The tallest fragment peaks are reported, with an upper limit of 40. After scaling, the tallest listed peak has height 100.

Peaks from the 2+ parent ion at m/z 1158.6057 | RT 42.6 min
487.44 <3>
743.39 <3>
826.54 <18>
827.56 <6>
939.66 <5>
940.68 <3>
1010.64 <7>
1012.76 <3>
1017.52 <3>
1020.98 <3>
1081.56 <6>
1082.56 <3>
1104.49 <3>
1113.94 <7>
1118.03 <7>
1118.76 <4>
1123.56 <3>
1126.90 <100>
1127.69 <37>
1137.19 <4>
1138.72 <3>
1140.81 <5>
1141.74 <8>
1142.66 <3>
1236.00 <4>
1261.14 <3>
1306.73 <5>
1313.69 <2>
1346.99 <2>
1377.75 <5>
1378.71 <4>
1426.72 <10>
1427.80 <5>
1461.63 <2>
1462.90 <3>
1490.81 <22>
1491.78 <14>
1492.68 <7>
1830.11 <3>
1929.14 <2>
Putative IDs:
* M[Oxidation]ERTTNFNAGPAALPLEVLQK 99%
Calculated monoisotopic mass: 2315.1944 Da
Backbone bonds with an ion: 7 of 20
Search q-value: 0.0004
Species: Bacillus subtilis
Fragment annotation:
y4	487.44
y7	826.54
y8	939.66
y12	1236.00
y19++	1020.98
b9	1081.56
b10	1138.72
b13	1377.75
b14	1490.81
b17	1830.11
b18	1929.14
a14	1462.90
y7 isotope	827.56
y8 isotope	940.68
b9 isotope	1082.56
b13 isotope	1378.71
b14 isotope	1491.78

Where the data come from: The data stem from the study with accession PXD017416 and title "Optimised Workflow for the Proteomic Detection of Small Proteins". The analysed material came from Bacillus subtilis subsp. subtilis str. 168. Sample details: strain: 168 trp+; material: cells (intracellular proteins); extract: Lys-C digest; method: LTQ Orbitrap Elite, CID. MS/MS fragmentation: CID. Fragment tolerance: 0.5 m/z.